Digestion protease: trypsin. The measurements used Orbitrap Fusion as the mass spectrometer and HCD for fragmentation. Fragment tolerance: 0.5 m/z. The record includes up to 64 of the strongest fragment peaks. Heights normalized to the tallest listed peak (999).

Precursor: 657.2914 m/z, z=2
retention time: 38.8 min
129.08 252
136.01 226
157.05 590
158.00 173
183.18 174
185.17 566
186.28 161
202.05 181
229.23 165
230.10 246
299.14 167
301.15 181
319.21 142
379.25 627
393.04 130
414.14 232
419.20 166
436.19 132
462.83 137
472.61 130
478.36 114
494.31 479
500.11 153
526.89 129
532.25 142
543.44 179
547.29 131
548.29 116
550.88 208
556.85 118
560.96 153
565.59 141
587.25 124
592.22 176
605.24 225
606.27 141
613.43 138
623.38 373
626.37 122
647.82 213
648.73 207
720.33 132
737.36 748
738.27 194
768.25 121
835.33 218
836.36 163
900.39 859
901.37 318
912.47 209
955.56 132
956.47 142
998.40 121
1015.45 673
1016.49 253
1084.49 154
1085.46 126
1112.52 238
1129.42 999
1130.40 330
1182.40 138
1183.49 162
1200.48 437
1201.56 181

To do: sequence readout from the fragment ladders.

Neutral mass 1312.568 Da (precursor m/z 657.2914, 2+).

y ions read from the C-terminal end; the starting point is water plus a proton (19.018):
y 379.25: +360.23 = a gap, left open
y 494.31: +115.06 = D
y 623.38: +129.07 = E
y 737.36: +113.98 = N
y 900.39: +163.03 = Y
y 1015.45: +115.06 = D
y 1129.42: +113.97 = N
y 1200.48: +71.06 = A
MH+ - last y ion: 113.10 = L/I

Reading from the N-terminal end, the b series starts at a proton (1.007):
b2 185.17: +184.16 = a gap that could be A + L/I, or P + S
b3 299.14: +113.97 = N
b4 414.14: +115.00 = D

What the steps support is LANDYNED<gap 360.23>; they leave the rest open. Any L could be I.

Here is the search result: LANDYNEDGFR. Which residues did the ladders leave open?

GFR accounts for the 360.23 gap (calc. 360.191).
Calculated mass 1312.568 Da; observed 1312.568 Da.

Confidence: secure
Ions assigned:
1129.42	y9
900.39	y7
737.36	y6
1015.45	y8
379.25	y3
157.05	a2 or y1-H2O
185.17	b2
494.31	y4
1200.48	y10
623.38	y5
1130.40	y9+i
901.37	y7+i
1016.49	y8+i
414.14	b4
136.01	imm(Y)
738.27	y6+i
1201.56	y10+i
299.14	b3
1183.49	y10-NH3
720.33	y6-NH3
998.40	y8-NH3